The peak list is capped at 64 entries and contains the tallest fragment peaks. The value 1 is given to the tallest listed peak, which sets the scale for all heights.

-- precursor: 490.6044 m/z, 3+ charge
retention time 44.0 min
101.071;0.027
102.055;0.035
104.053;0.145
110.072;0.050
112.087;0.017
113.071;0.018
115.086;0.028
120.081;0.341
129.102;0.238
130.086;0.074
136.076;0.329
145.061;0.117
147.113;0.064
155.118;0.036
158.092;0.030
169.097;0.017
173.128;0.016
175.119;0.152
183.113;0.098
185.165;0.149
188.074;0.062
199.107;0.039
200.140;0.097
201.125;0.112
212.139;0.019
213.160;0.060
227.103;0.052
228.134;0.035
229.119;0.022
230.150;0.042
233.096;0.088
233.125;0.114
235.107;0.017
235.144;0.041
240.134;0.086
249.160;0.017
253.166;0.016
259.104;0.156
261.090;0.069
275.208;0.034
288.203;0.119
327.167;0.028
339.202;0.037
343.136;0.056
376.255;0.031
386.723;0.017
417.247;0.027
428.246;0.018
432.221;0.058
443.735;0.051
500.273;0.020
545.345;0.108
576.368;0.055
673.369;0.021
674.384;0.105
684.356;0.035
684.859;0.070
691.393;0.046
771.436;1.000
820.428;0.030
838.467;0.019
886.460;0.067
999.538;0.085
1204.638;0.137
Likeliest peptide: SGNIVLDPEKELR
Chance of being right: 0.99
PTMs: none; Theoretical neutral mass: 1468.7886 Da; Mass error: +1.9 ppm; Intensity explained: 39%; Bonds covered: 10 of 12; Precursor neutral mass: 1468.791 Da; Stretches of unproven order: S1-G2, I4-V5
Peaks accounted for:
E immonium: 102.055
R-NH3 immonium: 112.087
b2+: 145.061
y1-NH3+: 158.092
y1+: 175.119
b3+: 259.104
y2+: 288.203
y3+: 417.247
y7++: 443.735
y8++: 500.273
y4+: 545.345
y5+: 674.384
y6+: 771.436
y7+: 886.460
y8+: 999.538

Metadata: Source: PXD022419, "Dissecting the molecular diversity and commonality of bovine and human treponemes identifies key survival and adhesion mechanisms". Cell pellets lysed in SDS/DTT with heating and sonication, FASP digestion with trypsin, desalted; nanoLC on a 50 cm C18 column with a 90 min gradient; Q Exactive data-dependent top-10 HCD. Sample details: material: cell pellet. Proteins were cut into peptides with trypsin. The experiment used Q Exactive as its mass spectrometer.